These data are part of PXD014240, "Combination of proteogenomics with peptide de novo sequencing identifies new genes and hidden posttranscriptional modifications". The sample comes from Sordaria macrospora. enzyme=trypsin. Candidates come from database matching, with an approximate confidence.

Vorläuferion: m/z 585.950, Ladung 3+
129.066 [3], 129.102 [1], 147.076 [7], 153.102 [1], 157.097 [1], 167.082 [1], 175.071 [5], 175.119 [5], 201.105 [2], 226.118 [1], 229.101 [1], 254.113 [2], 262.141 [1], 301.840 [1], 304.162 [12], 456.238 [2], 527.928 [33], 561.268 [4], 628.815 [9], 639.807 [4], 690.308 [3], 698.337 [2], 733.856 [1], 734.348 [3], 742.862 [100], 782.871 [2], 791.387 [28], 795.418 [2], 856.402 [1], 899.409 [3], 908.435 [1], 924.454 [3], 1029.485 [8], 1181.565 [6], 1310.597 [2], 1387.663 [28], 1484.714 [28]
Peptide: SSPPMARPIEEQEER (99%)
Share of listed intensity explained: 89%
Bond coverage: 9 of 14
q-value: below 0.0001
Source protein: Oxysterol-binding protein (SMACR_02977, A0A8S8ZZK9)
Species: Sordaria macrospora
Neutral mass: 1754.828 Da
Order taken from the database: A6-R7, P8-E10, Q12-E13
Marked peaks: y1+ +R (175.119), y2+ +E (304.162), y4+ +QE (561.268), y5+ +E (690.308), y8+ +PIE (1029.485), y10++ +AR (628.815), y11+ +M (1387.663), y12+ +P (1484.714), y12++ (742.862), y13++ +P (791.387), y13+++ (527.928), b2+ +SS (175.071), y12-H2O++ (733.856), y12-NH3++ (734.348), y13-NH3++ (782.871), b3-H2O+ (254.113), a2+ (147.076), internal-PM-CO (201.105), internal-PM (229.101), internal-PMAR (456.238)